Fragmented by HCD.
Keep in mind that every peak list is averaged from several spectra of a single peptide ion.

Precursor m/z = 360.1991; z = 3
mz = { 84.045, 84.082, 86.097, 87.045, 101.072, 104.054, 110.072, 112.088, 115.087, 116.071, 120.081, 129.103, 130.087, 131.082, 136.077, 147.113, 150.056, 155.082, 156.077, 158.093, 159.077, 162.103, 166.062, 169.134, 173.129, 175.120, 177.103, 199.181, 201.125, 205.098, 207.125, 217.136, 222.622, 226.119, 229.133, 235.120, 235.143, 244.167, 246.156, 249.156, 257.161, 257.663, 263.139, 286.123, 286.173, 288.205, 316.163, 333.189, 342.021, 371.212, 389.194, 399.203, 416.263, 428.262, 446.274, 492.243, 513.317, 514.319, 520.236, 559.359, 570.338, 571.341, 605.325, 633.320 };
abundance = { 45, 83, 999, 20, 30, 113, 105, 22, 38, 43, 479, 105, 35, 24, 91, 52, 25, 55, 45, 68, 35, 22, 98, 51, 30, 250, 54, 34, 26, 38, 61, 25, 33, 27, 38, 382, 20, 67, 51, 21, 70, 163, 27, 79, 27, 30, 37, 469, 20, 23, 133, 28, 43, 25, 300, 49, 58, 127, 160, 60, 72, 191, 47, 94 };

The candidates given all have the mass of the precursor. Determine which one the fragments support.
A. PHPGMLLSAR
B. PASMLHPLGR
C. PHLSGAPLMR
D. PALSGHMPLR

A: PHPGMLLSAR. How many b and y ions match? 9 for A, 1 for B, 3 for C and 3 for D.

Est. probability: 99%
Ions assigned: imm(L/I) (86.097) | imm(M) (104.054) | imm(H) (110.072) | imm(R-NH3) (112.088) | int(SA-CO) (131.082) | int(PG) (155.082) | y1-NH3 (158.093) | int(SA) (159.077) | int(LS-CO) (173.129) | y1 (175.120) | int(LS) (201.125) | a2 (207.125) | y2-NH3 (229.133) | b2 (235.120) | y2 (246.156) | int(PGM) (286.123) | y3-NH3 (316.163) | y3 (333.189) | b4 (389.194) | int(PGML) (399.203) | y4-H2O (428.262) | y4 (446.274) | a5 (492.243) | b5 (520.236) | y5 (559.359) | a6 (605.325) | b6 (633.320)